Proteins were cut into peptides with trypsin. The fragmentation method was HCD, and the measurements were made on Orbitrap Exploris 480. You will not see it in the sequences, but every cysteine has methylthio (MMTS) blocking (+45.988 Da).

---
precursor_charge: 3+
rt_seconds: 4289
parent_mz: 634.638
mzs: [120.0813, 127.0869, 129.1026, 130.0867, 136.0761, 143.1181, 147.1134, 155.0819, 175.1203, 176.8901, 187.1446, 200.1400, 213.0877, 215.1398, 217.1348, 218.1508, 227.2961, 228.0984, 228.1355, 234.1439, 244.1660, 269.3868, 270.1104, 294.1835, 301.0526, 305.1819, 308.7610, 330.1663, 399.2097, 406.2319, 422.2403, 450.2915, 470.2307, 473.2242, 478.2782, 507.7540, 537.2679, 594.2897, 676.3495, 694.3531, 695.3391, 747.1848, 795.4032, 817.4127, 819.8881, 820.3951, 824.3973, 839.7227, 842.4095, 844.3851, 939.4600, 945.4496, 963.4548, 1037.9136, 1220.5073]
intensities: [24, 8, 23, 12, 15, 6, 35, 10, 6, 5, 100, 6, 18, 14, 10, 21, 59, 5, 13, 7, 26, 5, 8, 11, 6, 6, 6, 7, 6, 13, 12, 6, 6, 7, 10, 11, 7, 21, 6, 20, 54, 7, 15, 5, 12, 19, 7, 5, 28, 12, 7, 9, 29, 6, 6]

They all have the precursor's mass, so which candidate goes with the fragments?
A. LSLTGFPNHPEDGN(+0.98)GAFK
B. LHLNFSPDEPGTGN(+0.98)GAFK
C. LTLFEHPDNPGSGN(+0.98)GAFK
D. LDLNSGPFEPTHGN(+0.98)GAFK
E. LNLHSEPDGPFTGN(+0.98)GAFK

E

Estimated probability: 98%
Interpreted peaks:
y1+ 147.1134
y2+ 294.1835
y4+ 422.2403
y5+ 537.2679
y6+ 594.2897
y7+ 695.3391
y8+ 842.4095
y9+ 939.4600
y9++ 470.2307
b2+ 228.1355
b4+ 478.2782
b6+ 694.3531
b9+ 963.4548
y1-H2O+ 129.1026
y1-NH3+ 130.0867
y8-H2O+ 824.3973
b6-H2O+ 676.3495
b9-H2O+ 945.4496
b9-H2O++ 473.2242
a2+ 200.1400
internal PDG 270.1104
imm(F) 120.0813